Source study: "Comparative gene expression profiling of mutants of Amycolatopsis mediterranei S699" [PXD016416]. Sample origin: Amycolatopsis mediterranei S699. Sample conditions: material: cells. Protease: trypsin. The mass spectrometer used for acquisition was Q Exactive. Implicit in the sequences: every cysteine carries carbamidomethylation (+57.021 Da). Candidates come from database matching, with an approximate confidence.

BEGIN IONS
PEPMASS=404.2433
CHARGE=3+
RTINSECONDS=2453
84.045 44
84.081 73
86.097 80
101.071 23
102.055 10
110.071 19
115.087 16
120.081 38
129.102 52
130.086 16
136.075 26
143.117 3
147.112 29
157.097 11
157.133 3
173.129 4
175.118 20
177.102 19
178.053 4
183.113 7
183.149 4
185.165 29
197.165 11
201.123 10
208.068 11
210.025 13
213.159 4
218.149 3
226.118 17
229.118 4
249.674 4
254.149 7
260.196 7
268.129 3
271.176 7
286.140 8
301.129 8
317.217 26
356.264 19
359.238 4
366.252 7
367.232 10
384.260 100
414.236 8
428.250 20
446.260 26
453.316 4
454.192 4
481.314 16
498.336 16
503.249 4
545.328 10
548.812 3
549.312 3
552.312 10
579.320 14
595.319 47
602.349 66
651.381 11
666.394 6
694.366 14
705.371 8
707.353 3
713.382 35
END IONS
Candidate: KAALPQGVEGLK - almost certain
Calculated monoisotopic mass: 1209.7081 Da | Precursor error: -0.0 ppm | Explained intensity: 67% | Bond coverage: 9 of 11 | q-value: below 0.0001 | Source protein: Cold shock protein CspA (RAM_43575, A0A9R0P6L6)
Fragment annotation:
384.260,b4
86.097,Imm-L/I
84.081,Imm-K-NH3
602.349,y6
129.102,y1-H2O
84.045,Imm-E-H2O
713.382,y7-NH3
147.112,y1
317.217,y3
446.260,y4
101.071,Imm-Q
428.250,y4-H2O
356.264,a4
226.118,int(PQ)
130.086,y1-NH3
481.314,b5
157.097,int(GV)
201.123,int(VE-CO)
367.232,b4-NH3
102.055,Imm-E
545.328,y5
414.236,y8 2+
286.140,int(GVE)
260.196,y2
271.176,b3
366.252,b4-H2O
254.149,b3-NH3
183.113,b2-NH3
666.394,b7
453.316,a5
229.118,int(VE)
268.129,int(GVE-H2O)